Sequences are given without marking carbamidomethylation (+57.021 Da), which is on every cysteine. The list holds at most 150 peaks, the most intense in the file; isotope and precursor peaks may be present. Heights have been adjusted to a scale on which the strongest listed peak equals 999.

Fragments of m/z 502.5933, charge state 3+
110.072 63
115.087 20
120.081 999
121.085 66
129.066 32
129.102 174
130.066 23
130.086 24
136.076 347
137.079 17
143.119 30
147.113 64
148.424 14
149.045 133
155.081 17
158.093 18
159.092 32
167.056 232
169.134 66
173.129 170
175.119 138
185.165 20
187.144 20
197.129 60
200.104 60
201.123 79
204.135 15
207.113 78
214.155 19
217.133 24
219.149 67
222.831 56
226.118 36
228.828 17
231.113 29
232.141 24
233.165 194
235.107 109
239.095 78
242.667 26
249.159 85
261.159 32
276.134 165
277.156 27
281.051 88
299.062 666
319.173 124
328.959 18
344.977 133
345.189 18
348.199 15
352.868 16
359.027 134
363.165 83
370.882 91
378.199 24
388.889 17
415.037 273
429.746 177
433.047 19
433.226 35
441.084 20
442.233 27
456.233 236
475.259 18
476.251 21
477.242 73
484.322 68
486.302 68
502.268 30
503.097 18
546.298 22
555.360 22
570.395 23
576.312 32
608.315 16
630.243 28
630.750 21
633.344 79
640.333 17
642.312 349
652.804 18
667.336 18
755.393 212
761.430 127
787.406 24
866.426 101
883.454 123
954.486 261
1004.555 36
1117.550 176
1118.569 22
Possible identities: {"GAFIYAQLWHSGR": "near certain, 99%"}
Modifications: none | Formula: C71H100N20O17 | Monoisotopic mass: 1504.7575 Da | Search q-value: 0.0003 | Measured neutral mass: 1504.758 Da
Labelled peaks: Imm-H = 110.072 | Imm-F = 120.081 | Imm-F M+1 = 121.085 | b(2) = 129.066 | Imm-Y = 136.076 | Imm-Y M+1 = 137.079 | y(1)-NH3 = 158.093 | Imm-W = 159.092 | y(1) = 175.119 | internal AQ = 200.104 | internal YA-CO = 207.113 | y(2) = 232.141 | internal FI-CO = 233.165 | internal YA = 235.107 | internal IY-CO = 249.159 | internal FI = 261.159 | b(3) = 276.134 | internal IY = 277.156 | y(3) = 319.173 | internal YAQ = 363.165 | y(6)²⁺ = 378.199 | y(7)-H2O²⁺ = 433.226 | y(7)²⁺ = 442.233 | y(4) = 456.233 | internal IYAQ = 476.251 | y(5) = 642.312 | y(6) = 755.393 | y(7)-NH3 = 866.426 | y(7) = 883.454 | y(8) = 954.486 | y(9) = 1117.550

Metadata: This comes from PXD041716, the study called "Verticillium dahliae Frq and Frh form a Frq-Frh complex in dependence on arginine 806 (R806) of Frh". Organism: Verticillium dahliae JR2. The study tests whether the clock proteins Frq and Frh of the plant pathogenic fungus Verticillium dahliae form a complex, and whether this depends on arginine 806 of Frh. GFP pull-downs from strains expressing Frh-GFP or Frh(R806H)-GFP were compared with a wild-type control carrying free GFP, in three biological replicates. Sample details: strain: JR2; material: mycelium; medium: simulated xylem medium; time: 2 days; extract: GFP pull-down eluate. The protein sample was treated with trypsin for digestion. The peptides were measured on Q Exactive HF. Fragments with a clear isotope pattern were recalculated as singly charged ions.